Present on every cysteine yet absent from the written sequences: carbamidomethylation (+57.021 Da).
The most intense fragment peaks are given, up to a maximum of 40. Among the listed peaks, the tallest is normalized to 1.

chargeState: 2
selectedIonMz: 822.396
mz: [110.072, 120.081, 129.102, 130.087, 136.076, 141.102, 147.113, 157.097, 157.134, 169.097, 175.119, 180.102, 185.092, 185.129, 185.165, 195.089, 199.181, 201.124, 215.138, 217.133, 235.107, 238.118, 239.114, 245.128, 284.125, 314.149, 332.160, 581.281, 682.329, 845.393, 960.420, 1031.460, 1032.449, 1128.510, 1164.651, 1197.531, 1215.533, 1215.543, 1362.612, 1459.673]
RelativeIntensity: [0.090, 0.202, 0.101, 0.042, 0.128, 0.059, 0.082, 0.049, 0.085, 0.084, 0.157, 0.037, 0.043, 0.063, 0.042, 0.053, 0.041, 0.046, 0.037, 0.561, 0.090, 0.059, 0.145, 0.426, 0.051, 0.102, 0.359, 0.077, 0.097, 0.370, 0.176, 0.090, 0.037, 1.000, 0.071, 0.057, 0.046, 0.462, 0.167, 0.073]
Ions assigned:
y9	1128.510
int(PF-CO)	217.133
y10	1215.543
int(PF)	245.128
y6	845.393
int(PFS)	332.160
imm(F)	120.081
y7	960.420
y11	1362.612
y1	175.119
imm(Y)	136.076
int(PFS-H2O)	314.149
y5	682.329
y8	1031.460
int(FS)	235.107
a2	157.134
int(AP)	169.097
y4	581.281
y12	1459.673
b2	185.129
int(AP-CO)	141.102
y10-H2O	1197.531
int(PAD)	284.125
int(SP-CO)	157.097
int(SP)	185.092
Peptide: LAPFSPADYTGYWR
P(correct): 0.99
Intensity explained: 84%; Observed mass: 1642.777 Da

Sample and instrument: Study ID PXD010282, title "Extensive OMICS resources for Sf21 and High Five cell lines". The study covers Spodoptera frugiperda and Trichoplusia ni. Sample details: strain: Sf21; material: cells; extract: tryptic peptides, high pH reversed-phase prefractionated; method: MaxQuant Andromeda peak list, HCD FTMS. Digestion enzyme: trypsin. Fragments with a clear isotope pattern were recalculated as singly charged ions.